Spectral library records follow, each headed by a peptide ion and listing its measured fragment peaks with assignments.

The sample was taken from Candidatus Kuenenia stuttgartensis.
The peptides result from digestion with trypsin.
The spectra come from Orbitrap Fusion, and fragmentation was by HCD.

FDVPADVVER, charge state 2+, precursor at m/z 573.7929
120.082 | 10 imm(F); 129.103 | 4; 141.103 | 4 int(PA-CO); 147.114 | 1; 169.098 | 4 int(PA); 173.471 | 1; 175.120 | 5 y1; 178.054 | 2; 199.182 | 9; 217.098 | 4
227.177 | 3; 235.109 | 11 a2; 243.135 | 1; 260.198 | 1; 263.104 | 36 b2; 263.140 | 2; 284.126 | 4 int(PAD); 316.167 | 1; 355.199 | 2; 362.173 | 2 b3
383.195 | 3 int(DVPA); 393.213 | 29 y7++; 403.232 | 3 y3; 442.749 | 2 y8++; 482.264 | 2 int(PADVV); 502.301 | 12 y4; 548.289 | 3; 600.301 | 1 y5-NH3; 617.329 | 14 y5; 661.374 | 2
688.366 | 18 y6; 768.392 | 2 y7-NH3; 785.420 | 100 y7; 790.416 | 3; 883.420 | 1; 884.488 | 8 y8; 901.449 | 1; 919.461 | 7; 999.516 | 4 y9; 1032.542 | 1
Conf.: almost certain

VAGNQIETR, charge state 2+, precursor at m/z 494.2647
129.103 | 13; 136.328 | 10; 136.420 | 11; 143.119 | 54 a2; 145.266 | 11; 145.362 | 12; 155.214 | 12; 166.102 | 10; 171.114 | 38 b2; 173.470 | 25
175.120 | 17 y1; 178.054 | 30; 178.178 | 13; 178.229 | 10; 187.145 | 26; 191.619 | 11; 191.625 | 11; 191.729 | 10; 197.130 | 16; 206.649 | 12
210.026 | 10; 215.140 | 17; 223.510 | 13; 233.166 | 14; 234.146 | 49; 242.523 | 12; 243.110 | 10 int(NQ); 276.168 | 32 y2; 405.211 | 37 y3; 433.217 | 45
518.296 | 37 y4; 532.286 | 16; 646.355 | 19 y5; 703.351 | 37; 760.398 | 12 y6; 774.389 | 81; 800.393 | 12 y7-NH3; 817.420 | 100 y7; 875.437 | 37; 888.457 | 54 y8
Conf.: almost certain

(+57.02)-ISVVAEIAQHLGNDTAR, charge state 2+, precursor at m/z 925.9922
139.996 | 12; 143.119 | 35 a1; 149.174 | 12; 170.456 | 11; 173.473 | 18; 178.054 | 67; 210.027 | 39; 215.140 | 20 int(EI-CO); 226.120 | 12; 240.136 | 34 b2-H2O
243.135 | 55 int(EI); 258.146 | 24 b2; 339.204 | 80 b3-H2O; 347.205 | 19 y3; 357.215 | 23 b3; 372.178 | 100; 456.284 | 34 b4; 503.219 | 12; 527.322 | 19 b5; 575.848 | 37
633.298 | 31 y6; 656.365 | 35 b6; 674.898 | 11; 746.383 | 23 y7; 755.470 | 15; 769.449 | 11 b7; 812.492 | 51; 840.940 | 11 y16++; 841.446 | 12 y16++ isotope; 883.443 | 39 y8
1011.501 | 20 y9; 1082.539 | 58 y10; 1150.689 | 64; 1195.624 | 24 y11; 1324.667 | 20 y12; 1348.790 | 58; 1349.793 | 62; 1395.703 | 33 y13; 1396.705 | 35 y13 isotope; 1494.774 | 25 y14
Conf.: highly likely